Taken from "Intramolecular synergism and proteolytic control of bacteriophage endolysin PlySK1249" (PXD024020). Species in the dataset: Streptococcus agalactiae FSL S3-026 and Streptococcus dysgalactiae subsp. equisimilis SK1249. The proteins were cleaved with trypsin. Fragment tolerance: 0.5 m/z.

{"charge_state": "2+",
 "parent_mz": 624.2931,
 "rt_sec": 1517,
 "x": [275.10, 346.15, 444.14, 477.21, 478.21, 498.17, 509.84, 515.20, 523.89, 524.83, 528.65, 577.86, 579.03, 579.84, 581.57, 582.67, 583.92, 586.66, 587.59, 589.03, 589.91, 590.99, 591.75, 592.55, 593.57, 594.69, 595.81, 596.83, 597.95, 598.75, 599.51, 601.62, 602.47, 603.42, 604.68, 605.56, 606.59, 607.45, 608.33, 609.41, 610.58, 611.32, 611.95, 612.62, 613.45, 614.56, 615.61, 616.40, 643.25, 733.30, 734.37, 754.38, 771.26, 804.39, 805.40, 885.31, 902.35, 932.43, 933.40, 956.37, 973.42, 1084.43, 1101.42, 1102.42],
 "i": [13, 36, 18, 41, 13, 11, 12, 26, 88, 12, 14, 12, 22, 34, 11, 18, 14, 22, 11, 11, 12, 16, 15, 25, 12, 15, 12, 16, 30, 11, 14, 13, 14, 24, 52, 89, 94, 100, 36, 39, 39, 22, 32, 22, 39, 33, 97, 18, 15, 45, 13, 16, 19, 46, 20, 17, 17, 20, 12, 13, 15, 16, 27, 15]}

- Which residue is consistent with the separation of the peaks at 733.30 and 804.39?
  Taking the difference yields 71.09, in agreement with alanine (A), residue mass 71.04.

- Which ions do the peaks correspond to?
  y2 at 275.10; y3 at 346.15; y4 at 477.21; y6 at 733.30; y7 at 804.39; y8 at 932.43; y9++ at 523.89; b4 at 444.14; b5 at 515.20; b6 at 643.25; b7 at 771.26; b8 at 902.35; b9 at 973.42; b10 at 1101.42; b5-NH3 at 498.17; b8-NH3 at 885.31; b9-NH3 at 956.37; b10-NH3 at 1084.43; parent-H2O++ at 615.61; y4 isotope at 478.21; y6 isotope at 734.37; y7 isotope at 805.40; y8 isotope at 933.40; b10 isotope at 1102.42

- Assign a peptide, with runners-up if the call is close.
    SNNQAQQMAQK 0.99

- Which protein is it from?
  Protein B (P09879, Streptococcus agalactiae), residues 14 to 24; number of other genes with the same peptide: 4.